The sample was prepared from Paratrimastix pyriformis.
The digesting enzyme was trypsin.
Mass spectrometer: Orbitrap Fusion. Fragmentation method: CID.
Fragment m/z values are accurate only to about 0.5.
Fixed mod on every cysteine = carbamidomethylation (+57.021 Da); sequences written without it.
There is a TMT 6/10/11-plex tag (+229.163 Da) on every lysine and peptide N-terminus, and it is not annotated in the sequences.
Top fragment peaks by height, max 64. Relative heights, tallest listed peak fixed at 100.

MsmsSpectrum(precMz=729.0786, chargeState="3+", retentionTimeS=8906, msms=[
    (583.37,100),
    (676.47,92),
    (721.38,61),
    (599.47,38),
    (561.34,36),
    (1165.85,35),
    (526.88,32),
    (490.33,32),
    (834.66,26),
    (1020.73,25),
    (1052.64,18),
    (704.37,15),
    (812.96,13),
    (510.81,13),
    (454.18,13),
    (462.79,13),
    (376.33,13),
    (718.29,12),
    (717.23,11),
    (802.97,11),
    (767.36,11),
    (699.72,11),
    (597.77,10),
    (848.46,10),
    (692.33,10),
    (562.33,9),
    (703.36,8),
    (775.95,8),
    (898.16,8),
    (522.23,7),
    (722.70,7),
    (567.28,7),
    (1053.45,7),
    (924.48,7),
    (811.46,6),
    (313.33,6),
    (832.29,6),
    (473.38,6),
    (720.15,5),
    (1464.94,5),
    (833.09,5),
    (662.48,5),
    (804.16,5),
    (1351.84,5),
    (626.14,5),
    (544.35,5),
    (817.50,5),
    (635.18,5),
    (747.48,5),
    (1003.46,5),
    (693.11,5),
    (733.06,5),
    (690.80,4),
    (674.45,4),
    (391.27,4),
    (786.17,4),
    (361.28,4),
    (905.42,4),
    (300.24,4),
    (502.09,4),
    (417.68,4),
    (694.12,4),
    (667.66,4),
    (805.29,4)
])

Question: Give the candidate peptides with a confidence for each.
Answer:
- ANALPDLQIWLCANK, 0.99

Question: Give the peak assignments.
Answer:
- y1, 376.33
- y2, 490.33
- y3, 561.34
- y4, 721.38
- y4++, 361.28
- y5, 834.66
- y6, 1020.73
- y6++, 510.81
- y7++, 567.28
- b4, 599.47
- b6, 811.46
- b7, 924.48
- b7++, 462.79
- b8, 1052.64
- b8++, 526.88
- b9, 1165.85
- b9++, 583.37
- b10, 1351.84
- b10++, 676.47
- b11, 1464.94
- b11++, 733.06
- b12++, 812.96
- b13++, 848.46
- y2-NH3, 473.38
- y3-NH3, 544.35
- y4-H2O, 703.36
- y4-NH3, 704.37
- y5-NH3, 817.50
- y3 M+1, 562.33
- b8 M+1, 1053.45

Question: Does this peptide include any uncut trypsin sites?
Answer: No site was missed.

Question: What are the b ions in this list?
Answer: b4, b6, b7, b8, b9, b10, b11, b12 and b13.

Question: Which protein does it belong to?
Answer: Ras-related protein Rab-5A (PAPYR_4052, A0ABQ8UTA4), residues 104 to 118.

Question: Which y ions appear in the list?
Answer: y1, y2, y3, y4, y5, y6 and y7.